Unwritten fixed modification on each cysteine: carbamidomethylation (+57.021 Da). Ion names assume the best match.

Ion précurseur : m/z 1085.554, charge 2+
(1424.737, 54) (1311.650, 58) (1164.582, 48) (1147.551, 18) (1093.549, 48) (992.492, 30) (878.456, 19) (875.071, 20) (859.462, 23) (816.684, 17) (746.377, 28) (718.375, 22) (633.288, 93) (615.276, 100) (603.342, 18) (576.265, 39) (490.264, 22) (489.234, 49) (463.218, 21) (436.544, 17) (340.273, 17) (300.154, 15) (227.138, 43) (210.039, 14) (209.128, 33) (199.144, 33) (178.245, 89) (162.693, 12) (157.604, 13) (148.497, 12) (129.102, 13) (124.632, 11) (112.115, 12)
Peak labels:
y1-H2O+: 129.102
a2+: 199.144
b2-H2O+: 209.128
b2+: 227.138
b4+: 489.234
y5+: 490.264
b5+: 576.265
y6+: 603.342
b6-H2O+: 615.276
b6+: 633.288
a7+: 718.375
b7+: 746.377
b8+: 859.462
y9+: 878.456
y10+: 992.492
y11+: 1093.549
y12-NH3+: 1147.551
y12+: 1164.582
y13+: 1311.650
y14+: 1424.737
Putative IDs:
* [Delta:H(2)C(2)]-VTFDSGILFATNSSTLNASAK (confidence 90%)
Modified residues: an acetaldehyde adduct on the N-terminus | Backbone bonds with an ion: 12 of 20 | Stretches of unproven order: V1-T2, F3-D4, S13-T15, N17-K21

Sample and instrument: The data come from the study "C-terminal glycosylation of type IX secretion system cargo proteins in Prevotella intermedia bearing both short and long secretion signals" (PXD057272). In terms of species, the sample is from Prevotella intermedia ATCC 25611 = DSM 20706. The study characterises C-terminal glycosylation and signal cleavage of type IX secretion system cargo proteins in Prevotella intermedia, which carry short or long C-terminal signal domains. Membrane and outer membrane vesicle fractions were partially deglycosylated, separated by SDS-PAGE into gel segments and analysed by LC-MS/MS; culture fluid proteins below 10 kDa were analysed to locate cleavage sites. Sample conditions: strain: ATCC 25611; medium: brain-heart infusion and tryptic soy broth with hemin, vitamin K and cysteine; time: 24 h growth. The enzyme used for digestion was trypsin. Instrument and fragmentation method: Orbitrap Fusion Lumos, HCD.